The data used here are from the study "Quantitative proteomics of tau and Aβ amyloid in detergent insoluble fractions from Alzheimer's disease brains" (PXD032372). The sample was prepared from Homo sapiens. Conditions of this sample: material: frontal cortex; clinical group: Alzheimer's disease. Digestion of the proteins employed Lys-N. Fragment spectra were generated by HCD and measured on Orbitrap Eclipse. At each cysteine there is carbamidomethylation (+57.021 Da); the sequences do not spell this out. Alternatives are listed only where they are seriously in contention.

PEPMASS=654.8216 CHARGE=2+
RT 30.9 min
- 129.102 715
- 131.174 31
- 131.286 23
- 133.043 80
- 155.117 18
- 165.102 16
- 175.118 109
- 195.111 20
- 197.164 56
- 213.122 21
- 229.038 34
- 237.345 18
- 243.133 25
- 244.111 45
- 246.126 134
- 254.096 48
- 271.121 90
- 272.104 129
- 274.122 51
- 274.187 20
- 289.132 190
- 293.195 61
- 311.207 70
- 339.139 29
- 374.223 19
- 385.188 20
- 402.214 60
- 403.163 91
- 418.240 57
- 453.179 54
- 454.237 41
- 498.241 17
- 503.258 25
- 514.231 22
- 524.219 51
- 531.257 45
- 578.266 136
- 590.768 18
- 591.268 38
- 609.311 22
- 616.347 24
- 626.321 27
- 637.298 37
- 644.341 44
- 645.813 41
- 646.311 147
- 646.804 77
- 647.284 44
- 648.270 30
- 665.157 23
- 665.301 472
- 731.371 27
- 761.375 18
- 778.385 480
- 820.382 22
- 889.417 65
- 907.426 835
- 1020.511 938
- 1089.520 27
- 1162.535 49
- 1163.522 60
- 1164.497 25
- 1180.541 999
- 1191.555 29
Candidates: {"KCIELSCGSVR": "99%"}
Mods: only the fixed ones
Formula: C52H93N17O18S2
Calculated mass: 1307.6326 Da
Precursor mass error: -3.0 ppm
Bonds covered: 9 of 10
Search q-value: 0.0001
Protein's organism: Homo sapiens
Precursor neutral mass: 1307.629 Da
Stretches of unproven order: G8-S9
Matched peaks:
  1180.541 y10
  1020.511 y9
  907.426 y8
  778.385 y7
  665.301 y6
  289.132 b2
  646.311 prec-NH3++
  578.266 y5
  246.126 int CI-CO
  272.104 b2-NH3
  175.118 y1
  403.163 int CIE
  271.121 b2-H2O
  133.043 Imm-C(cam)
  889.417 y8-H2O
  402.214 b3
  1163.522 y10-NH3
  418.240 y4
  274.122 int CI
  1162.535 y10-H2O
  531.257 b4
  644.341 b5
  645.813 prec-H2O++
  648.270 y6-NH3
  731.371 b6
  243.133 int IE
  616.347 a5
  514.231 b4-NH3
  385.188 b3-NH3
  274.187 y2
  374.223 a3
  590.768 y10++